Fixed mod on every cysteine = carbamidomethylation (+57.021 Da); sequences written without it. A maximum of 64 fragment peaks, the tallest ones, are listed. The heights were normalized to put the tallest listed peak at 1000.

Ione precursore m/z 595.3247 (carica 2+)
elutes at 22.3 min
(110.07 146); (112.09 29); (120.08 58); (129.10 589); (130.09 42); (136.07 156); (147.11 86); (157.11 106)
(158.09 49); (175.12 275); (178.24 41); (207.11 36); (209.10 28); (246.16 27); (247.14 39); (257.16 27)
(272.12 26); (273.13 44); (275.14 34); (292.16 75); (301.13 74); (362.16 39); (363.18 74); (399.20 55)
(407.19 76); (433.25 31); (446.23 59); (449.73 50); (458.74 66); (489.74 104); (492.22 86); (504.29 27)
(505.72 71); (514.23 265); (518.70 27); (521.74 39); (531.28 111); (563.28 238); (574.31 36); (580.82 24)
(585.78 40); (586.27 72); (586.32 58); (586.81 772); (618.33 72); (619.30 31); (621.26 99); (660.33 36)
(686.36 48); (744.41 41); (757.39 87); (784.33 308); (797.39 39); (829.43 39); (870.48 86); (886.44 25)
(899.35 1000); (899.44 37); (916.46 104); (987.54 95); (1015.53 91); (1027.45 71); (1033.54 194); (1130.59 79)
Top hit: RYIAGGPNSVR
Conf.: high
Modified residues: none | Chemical formula: C51H84N18O15 | Share of listed intensity explained: 35% | Backbone bonds with an ion: 8 of 10 | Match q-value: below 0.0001 | Precursor neutral mass: 1188.635 Da
Annotated peaks: 586.81 is prec-NH3++, 175.12 is y1+, 1033.54 is y10+, 136.07 is imm Y, 157.11 is y1-H2O+, 916.46 is b9+, 987.54 is a10+, 1015.53 is b10+, 757.39 is y8+, 870.48 is y9+, 618.33 is b6+, 458.74 is b9++, 586.32 is prec-H2O++, 449.73 is b9-H2O++, 158.09 is y1-NH3+, 686.36 is y7+, 829.43 is b8+, 433.25 is b3+, 112.09 is imm R-NH3, 504.29 is b4+, 257.16 is y2-NH3+
Probable second peptide in the scan: YKDYEEGMR (2+, m/z 595.76): 292.16 is b2+, 363.18 is y3+, 407.19 is b3+, 492.22 is y4+, 621.26 is y5+, 784.33 is y6+, 899.35 is y7+, 1027.45 is y8+

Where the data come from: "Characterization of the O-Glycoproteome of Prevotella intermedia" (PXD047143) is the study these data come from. The sample was obtained from Prevotella intermedia ATCC 25611 = DSM 20706. Peptides were generated by digestion with trypsin. What were the spectra measured on? Orbitrap Fusion Lumos.